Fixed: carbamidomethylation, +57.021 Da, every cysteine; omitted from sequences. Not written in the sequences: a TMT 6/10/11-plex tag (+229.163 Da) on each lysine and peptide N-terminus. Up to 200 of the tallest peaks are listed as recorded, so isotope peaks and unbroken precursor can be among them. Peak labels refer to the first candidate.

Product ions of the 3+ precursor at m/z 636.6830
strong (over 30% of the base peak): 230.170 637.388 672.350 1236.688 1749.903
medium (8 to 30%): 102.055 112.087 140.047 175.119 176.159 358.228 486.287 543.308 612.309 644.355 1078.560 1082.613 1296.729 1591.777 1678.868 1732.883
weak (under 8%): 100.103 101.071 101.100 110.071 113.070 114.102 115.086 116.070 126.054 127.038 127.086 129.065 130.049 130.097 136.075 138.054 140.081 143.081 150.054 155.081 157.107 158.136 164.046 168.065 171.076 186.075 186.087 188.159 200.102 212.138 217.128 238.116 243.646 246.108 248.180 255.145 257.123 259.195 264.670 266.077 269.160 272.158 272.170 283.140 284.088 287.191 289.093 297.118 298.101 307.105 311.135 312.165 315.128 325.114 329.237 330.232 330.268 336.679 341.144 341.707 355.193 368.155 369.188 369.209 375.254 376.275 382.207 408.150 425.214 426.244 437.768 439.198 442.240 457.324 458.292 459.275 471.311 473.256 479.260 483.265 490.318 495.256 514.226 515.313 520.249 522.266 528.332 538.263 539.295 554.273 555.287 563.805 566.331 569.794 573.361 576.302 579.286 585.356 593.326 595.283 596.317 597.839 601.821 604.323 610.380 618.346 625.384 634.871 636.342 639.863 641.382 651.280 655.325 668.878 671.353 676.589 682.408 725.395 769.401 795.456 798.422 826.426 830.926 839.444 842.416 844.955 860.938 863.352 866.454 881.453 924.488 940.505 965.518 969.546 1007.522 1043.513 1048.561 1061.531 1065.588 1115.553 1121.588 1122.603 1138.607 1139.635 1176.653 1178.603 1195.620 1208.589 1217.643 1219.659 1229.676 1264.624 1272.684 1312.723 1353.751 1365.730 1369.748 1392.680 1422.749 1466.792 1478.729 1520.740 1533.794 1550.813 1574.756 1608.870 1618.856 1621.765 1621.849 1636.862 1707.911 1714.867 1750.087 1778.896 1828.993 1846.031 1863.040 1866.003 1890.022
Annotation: y(1) = 175.119 | y(2) = 272.170 | y(4) = 442.240 | y(5) = 555.287 | y(6) = 612.309 | y(8) = 1082.613 | y(9) = 1139.635 | y(10) = 1236.688 | y(11) = 1365.730 | y(12) = 1422.749 | y(13) = 1550.813 | y(14) = 1621.849 | b(1) = 287.191 | b(2) = 358.228 | b(3) = 486.287 | b(4) = 543.308 | b(5) = 672.350 | b(6) = 769.401 | b(7) = 826.426 | b(9) = 1296.729 | b(10) = 1353.751 | b(11) = 1466.792 | b(13) = 1636.862 | y(1)-H2O = 157.107 | y(2)-NH3 = 255.145 | y(3)-NH3 = 312.165 | y(4)-NH3 = 425.214 | y(5)-NH3 = 538.263 | y(6)-NH3 = 595.283 | y(8)-NH3 = 1065.588 | y(9)-NH3 = 1122.603 | y(10)-NH3 = 1219.659 | y(13)-NH3 = 1533.794 | b(5)-NH3 = 655.325 | b(9)-H2O++ = 639.863 | b(11)-NH3++ = 725.395 | b(13)-H2O = 1618.856 | a(1) = 259.195 | a(2) = 330.232 | a(3) = 458.292 | a(4) = 515.313 | a(5) = 644.355 | a(13) = 1608.870 | internal-PG-CO = 127.086 | internal-GP(ox)-CO = 143.081 | internal-PG = 155.081 | internal-GP(ox) = 171.076 | internal-QG = 186.087 | internal-AQ = 200.102 | internal-AQG = 257.123 | internal-QGE-H2O = 297.118 | internal-QGE = 315.128 | internal-GEPG = 341.144 | internal-P(ox)K = 471.311 | internal-GP(ox)K = 528.332 | internal-GP(ox)KG = 585.356 | internal-PGP(ox)K = 625.384 | internal-P(ox)KGP(ox) = 641.382 | internal-PGP(ox)KG = 682.408 | internal-PGP(ox)KGP(ox) = 795.456 | imm Q = 101.071 | imm E = 102.055 | imm R-NH3 = 112.087 | cleaved tag = 230.170
Putative IDs: {"GAQGEPGP(ox)KGP(ox)P(ox)GPR": "75%"}
Observed mass: 1907.027 Da

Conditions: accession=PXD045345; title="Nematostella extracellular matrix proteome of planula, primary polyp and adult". This one is from Nematostella vectensis. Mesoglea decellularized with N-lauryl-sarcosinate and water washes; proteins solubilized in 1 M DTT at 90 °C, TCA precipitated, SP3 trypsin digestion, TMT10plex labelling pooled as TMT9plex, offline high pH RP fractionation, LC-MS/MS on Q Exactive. Sample details: material: decellularized mesoglea (extracellular matrix). Cleavage enzyme: trypsin. Instrument = Q Exactive.